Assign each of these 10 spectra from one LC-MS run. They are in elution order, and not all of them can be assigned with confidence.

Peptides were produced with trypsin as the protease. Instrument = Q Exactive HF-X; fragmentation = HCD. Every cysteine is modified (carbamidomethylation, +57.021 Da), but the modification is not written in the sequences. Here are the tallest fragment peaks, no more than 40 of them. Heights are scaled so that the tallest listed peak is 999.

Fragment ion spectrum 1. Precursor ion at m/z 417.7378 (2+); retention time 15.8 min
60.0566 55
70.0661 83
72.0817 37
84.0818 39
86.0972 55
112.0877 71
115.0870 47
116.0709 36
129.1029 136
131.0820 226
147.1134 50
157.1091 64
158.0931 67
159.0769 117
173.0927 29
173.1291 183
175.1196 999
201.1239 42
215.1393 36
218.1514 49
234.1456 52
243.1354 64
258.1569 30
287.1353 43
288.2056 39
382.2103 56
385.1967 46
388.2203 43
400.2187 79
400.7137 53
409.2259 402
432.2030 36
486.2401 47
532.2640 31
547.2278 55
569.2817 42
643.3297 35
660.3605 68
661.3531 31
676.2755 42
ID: GGRNFKR
Confidence: 0.40
Annotation:
ion	m/z
y1	175.1196
b4	385.1967
b5	532.2640
b6	660.3605
y1-H2O	157.1091
y1-NH3	158.0931
b6-NH3	643.3297
parent-NH3²⁺	409.2259
K-NH3 immonium	84.0818
R-NH3 immonium	112.0877

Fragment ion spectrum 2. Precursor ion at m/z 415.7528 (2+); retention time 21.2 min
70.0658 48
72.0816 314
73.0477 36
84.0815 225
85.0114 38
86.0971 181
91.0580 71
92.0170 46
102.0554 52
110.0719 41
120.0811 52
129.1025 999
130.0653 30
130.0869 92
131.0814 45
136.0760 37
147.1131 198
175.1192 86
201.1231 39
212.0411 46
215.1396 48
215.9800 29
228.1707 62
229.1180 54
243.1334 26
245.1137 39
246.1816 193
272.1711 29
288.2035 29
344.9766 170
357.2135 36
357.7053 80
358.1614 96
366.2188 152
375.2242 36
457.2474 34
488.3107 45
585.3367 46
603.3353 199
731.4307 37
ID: VKDIEVK
Confidence: 0.90
Error: +0.2 ppm
Bond coverage: 6 of 6
Annotation:
ion	m/z
y1	147.1131
y2	246.1816
y3	375.2242
y4	488.3107
y5	603.3353
y6	731.4307
y6²⁺	366.2188
b2	228.1707
y1-H2O	129.1025
y1-NH3	130.0869
y3-H2O	357.2135
y6-NH3²⁺	357.7053
int(DIE)	358.1614
V immonium	72.0816
K-NH3 immonium	84.0815
L/I immonium	86.0971
E immonium	102.0554

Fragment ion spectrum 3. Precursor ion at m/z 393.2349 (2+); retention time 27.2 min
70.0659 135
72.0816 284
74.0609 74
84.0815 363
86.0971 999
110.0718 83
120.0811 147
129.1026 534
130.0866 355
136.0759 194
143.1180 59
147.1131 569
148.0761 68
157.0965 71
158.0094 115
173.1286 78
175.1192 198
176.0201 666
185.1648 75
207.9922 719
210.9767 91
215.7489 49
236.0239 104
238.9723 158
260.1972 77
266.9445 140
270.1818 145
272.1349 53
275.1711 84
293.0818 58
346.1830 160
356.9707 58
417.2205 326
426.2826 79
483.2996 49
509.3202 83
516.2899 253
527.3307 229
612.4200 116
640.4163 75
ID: unknown

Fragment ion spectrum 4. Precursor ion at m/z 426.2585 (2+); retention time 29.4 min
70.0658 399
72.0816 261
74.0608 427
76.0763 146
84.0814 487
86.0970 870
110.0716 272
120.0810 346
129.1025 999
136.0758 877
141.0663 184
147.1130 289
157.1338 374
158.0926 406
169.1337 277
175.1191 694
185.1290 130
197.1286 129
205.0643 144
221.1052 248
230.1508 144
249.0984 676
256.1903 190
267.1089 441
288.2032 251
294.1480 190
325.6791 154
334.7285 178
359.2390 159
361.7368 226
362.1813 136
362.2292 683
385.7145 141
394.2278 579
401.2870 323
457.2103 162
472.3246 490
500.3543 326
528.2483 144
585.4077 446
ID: EHLALIR
Confidence: 0.95
Error: -0.0 ppm
Bond coverage: 6 of 6
Annotation:
ion	m/z
y1	175.1191
y2	288.2032
y3	401.2870
y4	472.3246
y5	585.4077
y6²⁺	361.7368
b2	267.1089
y1-NH3	158.0926
b2-H2O	249.0984
b3-H2O	362.1813
L/I immonium	86.0970
H immonium	110.0716

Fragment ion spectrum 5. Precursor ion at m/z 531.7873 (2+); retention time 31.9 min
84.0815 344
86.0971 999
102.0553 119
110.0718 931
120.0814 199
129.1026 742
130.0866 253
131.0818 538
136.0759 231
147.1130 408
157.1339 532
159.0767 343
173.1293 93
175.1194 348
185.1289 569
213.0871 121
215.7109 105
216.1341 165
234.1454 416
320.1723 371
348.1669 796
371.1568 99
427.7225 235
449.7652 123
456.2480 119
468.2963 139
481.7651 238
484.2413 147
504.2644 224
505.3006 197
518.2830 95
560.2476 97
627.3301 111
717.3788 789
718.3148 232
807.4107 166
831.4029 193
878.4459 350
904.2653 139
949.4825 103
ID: IADTVSDLTK
Confidence: 0.65
Annotation:
ion	m/z
y1	147.1130
y8	878.4459
y9	949.4825
b2	185.1289
y1-H2O	129.1026
y1-NH3	130.0866
a2	157.1339
K-NH3 immonium	84.0815
L/I immonium	86.0971

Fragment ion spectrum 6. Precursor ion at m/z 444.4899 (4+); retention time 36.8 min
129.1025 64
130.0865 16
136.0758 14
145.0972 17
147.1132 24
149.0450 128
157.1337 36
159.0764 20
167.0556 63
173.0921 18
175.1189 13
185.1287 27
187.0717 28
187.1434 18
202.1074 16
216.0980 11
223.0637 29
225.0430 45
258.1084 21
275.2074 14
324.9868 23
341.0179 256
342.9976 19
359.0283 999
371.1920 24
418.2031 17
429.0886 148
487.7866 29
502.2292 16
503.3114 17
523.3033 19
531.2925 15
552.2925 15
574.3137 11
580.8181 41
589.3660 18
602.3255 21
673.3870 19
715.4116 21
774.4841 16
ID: LAGEMLDAAEGKGSAVKK
Confidence: 0.90
Error: +0.6 ppm
Bond coverage: 10 of 17
Annotation:
ion	m/z
y1	147.1132
y2	275.2074
y6	589.3660
y8	774.4841
y10²⁺	487.7866
y11²⁺	523.3033
y12²⁺	580.8181
b2	185.1287
b4	371.1920
b5	502.2292
y1-H2O	129.1025
y1-NH3	130.0865
a2	157.1337

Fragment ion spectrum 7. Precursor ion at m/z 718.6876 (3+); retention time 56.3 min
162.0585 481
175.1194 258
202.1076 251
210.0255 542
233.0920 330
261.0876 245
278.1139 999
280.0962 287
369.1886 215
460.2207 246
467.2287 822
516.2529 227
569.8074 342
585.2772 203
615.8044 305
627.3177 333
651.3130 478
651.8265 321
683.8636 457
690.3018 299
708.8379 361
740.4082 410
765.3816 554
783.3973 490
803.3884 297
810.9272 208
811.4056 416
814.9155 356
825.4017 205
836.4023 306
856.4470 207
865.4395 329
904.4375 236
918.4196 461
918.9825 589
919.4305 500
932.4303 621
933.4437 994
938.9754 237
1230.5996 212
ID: SLDSQGTGLANVSTSFDWVR[Methyl]
Confidence: 0.20
Next best: APSPDPQLVAKCDELTQER, 0.10
More than one peptide fits the precursor and some of the fragments.
Annotation (first sequence):
ion	m/z
b13	1230.5996

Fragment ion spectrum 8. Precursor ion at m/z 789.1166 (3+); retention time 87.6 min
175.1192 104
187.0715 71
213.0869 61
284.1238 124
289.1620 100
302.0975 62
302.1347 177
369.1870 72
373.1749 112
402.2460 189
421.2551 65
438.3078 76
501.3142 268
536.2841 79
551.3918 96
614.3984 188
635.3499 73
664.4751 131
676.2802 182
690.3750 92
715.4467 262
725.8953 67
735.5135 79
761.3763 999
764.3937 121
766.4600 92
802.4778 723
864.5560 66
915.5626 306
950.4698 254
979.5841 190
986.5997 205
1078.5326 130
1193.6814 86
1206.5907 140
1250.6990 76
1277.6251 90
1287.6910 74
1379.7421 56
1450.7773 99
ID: AANALDIPRATATLAIQR[Methyl]LESR
Confidence: 0.60
Annotation:
ion	m/z
b14	1379.7421
b14²⁺	690.3750
b15	1450.7773
b15²⁺	725.8953
y3-H2O	373.1749

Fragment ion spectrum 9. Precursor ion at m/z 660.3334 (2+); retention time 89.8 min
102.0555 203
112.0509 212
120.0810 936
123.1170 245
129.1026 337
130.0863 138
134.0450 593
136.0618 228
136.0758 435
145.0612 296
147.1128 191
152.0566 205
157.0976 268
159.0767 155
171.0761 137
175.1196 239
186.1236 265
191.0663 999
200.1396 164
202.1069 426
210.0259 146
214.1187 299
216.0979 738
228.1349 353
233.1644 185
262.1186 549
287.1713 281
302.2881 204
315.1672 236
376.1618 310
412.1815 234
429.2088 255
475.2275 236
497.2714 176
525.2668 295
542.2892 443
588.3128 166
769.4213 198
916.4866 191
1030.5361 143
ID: unidentified

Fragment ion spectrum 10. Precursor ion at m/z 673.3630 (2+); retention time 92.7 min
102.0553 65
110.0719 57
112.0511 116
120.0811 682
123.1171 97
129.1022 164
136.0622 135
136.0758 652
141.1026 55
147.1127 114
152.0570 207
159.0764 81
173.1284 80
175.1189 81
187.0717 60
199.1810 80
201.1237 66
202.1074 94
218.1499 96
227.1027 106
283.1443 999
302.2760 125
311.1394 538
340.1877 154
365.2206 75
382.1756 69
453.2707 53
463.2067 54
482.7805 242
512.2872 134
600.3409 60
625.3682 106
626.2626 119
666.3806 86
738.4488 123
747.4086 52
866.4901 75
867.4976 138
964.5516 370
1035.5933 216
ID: YFAPWHRQLK
Confidence: 0.60
Annotation:
ion	m/z
y1	147.1127
y6	867.4976
y7	964.5516
y7²⁺	482.7805
y8	1035.5933
b2	311.1394
b3	382.1756
y1-H2O	129.1022
a2	283.1443
H immonium	110.0719
F immonium	120.0811
Y immonium	136.0758